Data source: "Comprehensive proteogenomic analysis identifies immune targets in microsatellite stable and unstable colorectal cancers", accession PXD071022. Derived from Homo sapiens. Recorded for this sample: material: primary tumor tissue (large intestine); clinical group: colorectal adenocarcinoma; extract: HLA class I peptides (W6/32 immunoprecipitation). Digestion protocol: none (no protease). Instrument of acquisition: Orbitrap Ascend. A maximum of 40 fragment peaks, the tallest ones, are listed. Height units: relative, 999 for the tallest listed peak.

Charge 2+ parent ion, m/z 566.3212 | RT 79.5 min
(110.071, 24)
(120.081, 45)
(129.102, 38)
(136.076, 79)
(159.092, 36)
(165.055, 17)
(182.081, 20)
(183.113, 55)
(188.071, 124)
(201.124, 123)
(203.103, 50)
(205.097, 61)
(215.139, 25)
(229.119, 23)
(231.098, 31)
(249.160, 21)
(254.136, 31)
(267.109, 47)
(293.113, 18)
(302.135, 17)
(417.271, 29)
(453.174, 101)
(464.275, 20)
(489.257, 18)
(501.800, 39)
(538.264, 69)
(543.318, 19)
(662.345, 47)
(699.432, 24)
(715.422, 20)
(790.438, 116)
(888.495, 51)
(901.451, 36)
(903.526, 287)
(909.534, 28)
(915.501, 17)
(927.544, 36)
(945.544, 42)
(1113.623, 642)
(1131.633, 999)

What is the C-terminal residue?
Tryptophan [W].

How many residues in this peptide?
The peptide is 9 residues long.

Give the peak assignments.
- 1131.633: prec
- 903.526: y7
- 201.124: a2
- 790.438: y6
- 205.097: y1
- 662.345: y5
- 501.800: y8++
- 927.544: b8
- 159.092: immonium W
- 909.534: b8-H2O
- 229.119: b2
- 464.275: b8++

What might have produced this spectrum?
* EVLKRLGMW (0.99)

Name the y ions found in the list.
y1, y5, y6, y7 and y8.

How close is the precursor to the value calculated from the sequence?
The deviation from the calculated m/z of 566.3208 is +0.7 ppm.

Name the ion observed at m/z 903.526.
That's y7 at m/z 903.526, in other words the last 7 residues (LKRLGMW), charge 1+.